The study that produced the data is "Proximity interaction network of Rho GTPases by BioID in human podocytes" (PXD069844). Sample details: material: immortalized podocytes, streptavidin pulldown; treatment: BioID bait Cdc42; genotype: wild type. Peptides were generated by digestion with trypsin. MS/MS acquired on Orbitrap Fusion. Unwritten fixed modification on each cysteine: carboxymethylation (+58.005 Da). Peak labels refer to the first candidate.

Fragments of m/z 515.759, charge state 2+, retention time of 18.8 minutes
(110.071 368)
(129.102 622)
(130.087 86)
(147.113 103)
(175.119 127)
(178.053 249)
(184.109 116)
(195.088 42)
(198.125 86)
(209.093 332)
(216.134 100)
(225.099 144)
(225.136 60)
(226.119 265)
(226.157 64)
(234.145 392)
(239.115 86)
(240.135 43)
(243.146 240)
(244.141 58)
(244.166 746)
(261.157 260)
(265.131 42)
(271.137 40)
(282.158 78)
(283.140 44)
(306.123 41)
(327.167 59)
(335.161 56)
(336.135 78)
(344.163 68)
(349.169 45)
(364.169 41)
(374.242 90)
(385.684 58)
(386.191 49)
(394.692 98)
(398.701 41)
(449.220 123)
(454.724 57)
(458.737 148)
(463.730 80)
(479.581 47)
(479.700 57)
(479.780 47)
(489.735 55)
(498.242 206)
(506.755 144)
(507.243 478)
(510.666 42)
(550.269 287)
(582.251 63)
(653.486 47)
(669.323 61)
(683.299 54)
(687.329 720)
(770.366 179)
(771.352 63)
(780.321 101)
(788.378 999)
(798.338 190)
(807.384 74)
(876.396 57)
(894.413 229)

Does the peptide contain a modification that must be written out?
No, there is none to report.

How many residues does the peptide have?
Residue count: 8.

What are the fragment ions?
175.119  y1
336.135  y2
449.220  y3
550.269  y4
687.329  y5
344.163  y5 2+
788.378  y6
394.692  y6 2+
458.737  y7 2+
243.146  b2
669.323  y5-H2O
335.161  y5-H2O 2+
770.366  y6-H2O
771.352  y6-NH3
385.684  y6-H2O 2+
225.136  b2-H2O
226.119  b2-NH3
327.167  b3-NH3
283.140  b5-NH3 2+
506.755  precursor-H2O 2+
507.243  precursor-NH3 2+
239.115  int. TH
110.071  Imm-H

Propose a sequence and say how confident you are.
- NKTHTLCR [confident]

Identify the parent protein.
Large ribosomal subunit protein eL37 (RPL37, P61927), residues 13 to 20.

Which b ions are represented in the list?
b2.

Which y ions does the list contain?
y1, y2, y3, y4, y5, y6 and y7.

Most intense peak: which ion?
The peak at m/z 788.378 is y6: the last 6 residues (THTLCR), charge 1+.